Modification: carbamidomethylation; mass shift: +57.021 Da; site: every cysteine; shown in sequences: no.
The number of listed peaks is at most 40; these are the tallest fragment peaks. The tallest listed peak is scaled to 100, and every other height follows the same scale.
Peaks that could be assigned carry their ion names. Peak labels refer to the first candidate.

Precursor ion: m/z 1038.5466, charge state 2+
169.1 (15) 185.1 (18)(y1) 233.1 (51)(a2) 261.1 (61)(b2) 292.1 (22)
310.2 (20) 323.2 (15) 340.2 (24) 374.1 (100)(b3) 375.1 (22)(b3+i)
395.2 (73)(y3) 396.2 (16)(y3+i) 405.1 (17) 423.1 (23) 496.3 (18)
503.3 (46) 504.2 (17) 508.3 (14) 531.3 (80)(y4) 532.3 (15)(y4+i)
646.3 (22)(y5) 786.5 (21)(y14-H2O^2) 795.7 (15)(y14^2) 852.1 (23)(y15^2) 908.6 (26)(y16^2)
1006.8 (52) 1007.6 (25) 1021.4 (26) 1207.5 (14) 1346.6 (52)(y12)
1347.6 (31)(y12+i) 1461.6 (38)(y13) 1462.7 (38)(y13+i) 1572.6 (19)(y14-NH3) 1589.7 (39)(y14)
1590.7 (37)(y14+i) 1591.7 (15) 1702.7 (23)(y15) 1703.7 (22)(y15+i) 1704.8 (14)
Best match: M(ox)ILIQDGSQNTNVDK(+8)PLR(+10), 0.99
Mods: oxidation on M1, a heavy SILAC label on K15 and a heavy SILAC label on R18
Formula: C74[13C]12H148N20[15N]6O30S
Bond coverage: 9 of 17
From protein: Far upstream element-binding protein 2 (KHSRP, Q92945)
Measured neutral mass: 2075.079 Da
Order not fixed by the main ion series: M1-I2, G7-V13, P16-L17

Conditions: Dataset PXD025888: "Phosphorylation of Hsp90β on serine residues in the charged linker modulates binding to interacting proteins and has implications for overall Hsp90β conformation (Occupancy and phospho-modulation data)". In terms of species, the sample is from Homo sapiens. The experiment used Orbitrap Fusion as its mass spectrometer. MS2 resolution: low (0.5 m/z tolerance).